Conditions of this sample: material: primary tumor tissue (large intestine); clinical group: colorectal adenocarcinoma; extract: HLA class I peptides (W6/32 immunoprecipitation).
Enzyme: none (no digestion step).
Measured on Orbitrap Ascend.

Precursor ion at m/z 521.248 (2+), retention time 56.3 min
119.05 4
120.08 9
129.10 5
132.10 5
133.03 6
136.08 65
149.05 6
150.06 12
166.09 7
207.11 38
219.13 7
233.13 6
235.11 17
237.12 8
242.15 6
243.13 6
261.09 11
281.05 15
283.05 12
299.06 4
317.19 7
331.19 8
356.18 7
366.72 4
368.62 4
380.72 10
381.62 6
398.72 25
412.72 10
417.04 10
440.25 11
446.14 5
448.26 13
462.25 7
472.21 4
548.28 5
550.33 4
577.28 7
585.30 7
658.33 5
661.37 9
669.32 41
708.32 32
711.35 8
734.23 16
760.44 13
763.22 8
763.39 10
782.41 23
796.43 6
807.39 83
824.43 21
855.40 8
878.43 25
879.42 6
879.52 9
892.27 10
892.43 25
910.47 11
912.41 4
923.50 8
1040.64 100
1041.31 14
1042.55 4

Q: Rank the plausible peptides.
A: YAVMRAAEM [very high]

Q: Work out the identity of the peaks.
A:
* 150.06 = y1
* 577.28 = y5
* 708.32 = y6
* 807.39 = y7
* 878.43 = y8
* 235.11 = b2
* 763.39 = b7
* 892.43 = b8
* 261.09 = y2-H2O
* 207.11 = a2
* 136.08 = Imm-Y